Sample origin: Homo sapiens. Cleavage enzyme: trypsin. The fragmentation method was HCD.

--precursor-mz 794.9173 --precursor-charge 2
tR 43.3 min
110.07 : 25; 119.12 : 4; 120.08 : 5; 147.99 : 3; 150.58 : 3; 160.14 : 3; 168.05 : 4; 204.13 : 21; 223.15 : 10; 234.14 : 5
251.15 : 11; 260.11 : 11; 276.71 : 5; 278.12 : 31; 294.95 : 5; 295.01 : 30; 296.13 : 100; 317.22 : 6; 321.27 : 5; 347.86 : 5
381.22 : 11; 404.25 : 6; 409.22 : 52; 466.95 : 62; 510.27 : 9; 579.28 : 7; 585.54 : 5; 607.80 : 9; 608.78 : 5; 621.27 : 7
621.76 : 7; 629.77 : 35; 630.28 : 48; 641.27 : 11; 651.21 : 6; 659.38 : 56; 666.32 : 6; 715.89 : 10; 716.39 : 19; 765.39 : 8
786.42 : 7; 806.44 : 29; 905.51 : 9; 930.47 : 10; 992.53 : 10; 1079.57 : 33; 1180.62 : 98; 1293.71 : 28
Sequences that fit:
* ASHITSSVFPSASLGK, probability 0.99
Molecular formula: C70H113N19O23
Theoretical neutral mass: 1587.8257 Da
Precursor error: -3.5 ppm
Explained intensity: 67%
Protein match: F-box only protein 34 (FBXO34, Q9NWN3)
Position in protein: 40-55
Observed mass: 1587.820 Da
Residues whose order the peaks leave open: A1-S2, P10-A12, G15-K16
Peak labels: imm. H at 110.07, imm. F at 120.08, y2 at 204.13, internal HI-CO at 223.15, internal HI at 251.15, b3-H2O at 278.12, b3 at 296.13, y3 at 317.22, a4 at 381.22, y4 at 404.25, b4 at 409.22, b5 at 510.27, b6-H2O at 579.28, y7 at 659.38, b7-H2O at 666.32, y14++ at 715.89, b8-H2O at 765.39, parent-NH3++ at 786.42, y8 at 806.44, y9 at 905.51, b9 at 930.47, y10 at 992.53, y11 at 1079.57, y12 at 1180.62, y13 at 1293.71